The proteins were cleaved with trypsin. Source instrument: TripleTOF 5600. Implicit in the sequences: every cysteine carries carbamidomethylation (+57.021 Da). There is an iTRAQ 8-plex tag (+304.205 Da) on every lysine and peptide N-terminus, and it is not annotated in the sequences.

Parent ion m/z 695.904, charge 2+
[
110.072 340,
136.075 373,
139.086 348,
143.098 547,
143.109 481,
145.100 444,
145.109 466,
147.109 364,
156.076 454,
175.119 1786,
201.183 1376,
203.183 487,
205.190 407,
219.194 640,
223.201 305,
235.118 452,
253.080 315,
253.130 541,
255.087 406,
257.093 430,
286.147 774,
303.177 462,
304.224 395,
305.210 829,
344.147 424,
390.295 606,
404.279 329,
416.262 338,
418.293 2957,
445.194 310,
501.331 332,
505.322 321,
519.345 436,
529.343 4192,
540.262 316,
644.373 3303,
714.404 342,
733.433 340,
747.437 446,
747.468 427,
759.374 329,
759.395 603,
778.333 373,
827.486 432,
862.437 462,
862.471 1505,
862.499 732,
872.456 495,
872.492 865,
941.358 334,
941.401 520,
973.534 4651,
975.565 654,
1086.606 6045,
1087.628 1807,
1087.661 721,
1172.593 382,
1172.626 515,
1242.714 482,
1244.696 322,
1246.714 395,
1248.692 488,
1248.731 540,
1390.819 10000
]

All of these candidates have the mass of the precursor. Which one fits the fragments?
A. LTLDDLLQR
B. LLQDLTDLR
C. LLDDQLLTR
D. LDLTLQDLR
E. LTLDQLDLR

The answer is A. How many b and y ions does each candidate match? 13 for A, 3 for B, 3 for C, 5 for D and 8 for E.

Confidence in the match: 0.90
Interpreted peaks: 175.12 is y1 | 286.15 is y2-NH3 | 303.18 is y2 | 344.15 is internal-LDD | 390.30 is a1 | 416.26 is y3 | 418.29 is b1 | 445.19 is internal-TLDD | 501.33 is b2-H2O | 519.35 is b2 | 529.34 is y4 | 644.37 is y5 | 747.47 is b4 | 759.40 is y6 | 862.47 is b5 | 872.49 is y7 | 973.53 is y8 | 975.57 is b6 | 1390.82 is p